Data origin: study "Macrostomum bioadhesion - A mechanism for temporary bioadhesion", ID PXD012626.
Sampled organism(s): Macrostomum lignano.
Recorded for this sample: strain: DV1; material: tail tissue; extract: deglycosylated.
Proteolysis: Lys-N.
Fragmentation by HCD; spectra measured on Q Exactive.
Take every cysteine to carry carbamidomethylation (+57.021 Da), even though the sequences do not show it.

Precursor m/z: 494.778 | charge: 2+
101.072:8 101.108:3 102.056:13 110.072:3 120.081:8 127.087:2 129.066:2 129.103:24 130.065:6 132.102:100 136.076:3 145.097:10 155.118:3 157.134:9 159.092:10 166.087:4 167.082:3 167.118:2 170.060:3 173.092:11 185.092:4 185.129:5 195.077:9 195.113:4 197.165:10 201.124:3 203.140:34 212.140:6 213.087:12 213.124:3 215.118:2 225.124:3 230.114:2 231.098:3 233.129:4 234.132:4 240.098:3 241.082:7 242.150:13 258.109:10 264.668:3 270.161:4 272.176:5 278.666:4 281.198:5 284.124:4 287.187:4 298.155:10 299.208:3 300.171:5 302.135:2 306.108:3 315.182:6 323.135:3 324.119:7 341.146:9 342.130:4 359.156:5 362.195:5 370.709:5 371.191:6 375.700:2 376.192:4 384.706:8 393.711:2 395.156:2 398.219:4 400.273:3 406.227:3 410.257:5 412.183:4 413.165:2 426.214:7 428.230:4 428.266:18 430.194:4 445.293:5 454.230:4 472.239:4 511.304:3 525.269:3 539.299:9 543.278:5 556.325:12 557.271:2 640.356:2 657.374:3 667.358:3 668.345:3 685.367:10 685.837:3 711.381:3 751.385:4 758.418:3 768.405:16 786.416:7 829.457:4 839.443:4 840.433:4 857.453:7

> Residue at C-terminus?
L/I (leucine or isoleucine).

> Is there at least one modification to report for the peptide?
Negative.

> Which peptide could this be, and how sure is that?
KWLQETAL [very high, 99%]

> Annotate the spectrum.
101.072 imm Q; 101.108 a1; 102.056 imm E; 132.102 y1; 145.097 internal TA-CO; 159.092 imm W; 173.092 internal TA; 185.129 y2-H2O; 203.140 y2; 213.087 internal ET-H2O; 230.114 internal QE-CO; 231.098 internal ET; 240.098 internal QE-H2O; 242.150 internal LQ; 258.109 internal QE; 272.176 internal WL-CO; 278.666 b4++; 284.124 internal ETA-H2O; 287.187 a2; 298.155 b2-NH3; 300.171 internal WL; 302.135 internal ETA; 315.182 b2; 341.146 internal QET-H2O; 359.156 internal QET; 371.191 internal LQE; 384.706 b6-H2O++; 393.711 b6++; 400.273 a3; 410.257 b3-H2O; 428.230 internal WLQ; 428.266 b3; 430.194 internal QETA; 472.239 internal LQET; 539.299 b4-NH3; 543.278 y5-H2O; 556.325 b4; 557.271 internal WLQE; 657.374 a5; 667.358 b5-H2O; 668.345 b5-NH3; 685.367 b5; 758.418 a6; 768.405 b6-H2O; 786.416 b6; 829.457 a7; 839.443 b7-H2O; 840.433 b7-NH3; 857.453 b7

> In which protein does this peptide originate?
HATPase_c domain-containing protein (A0A1I8IB98), residues 619 to 626; the same sequence is also encoded elsewhere (other genes: 9).

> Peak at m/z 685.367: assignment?
m/z 685.367 is labelled b5, which refers to the first 5 residues (KWLQE), charge 1+.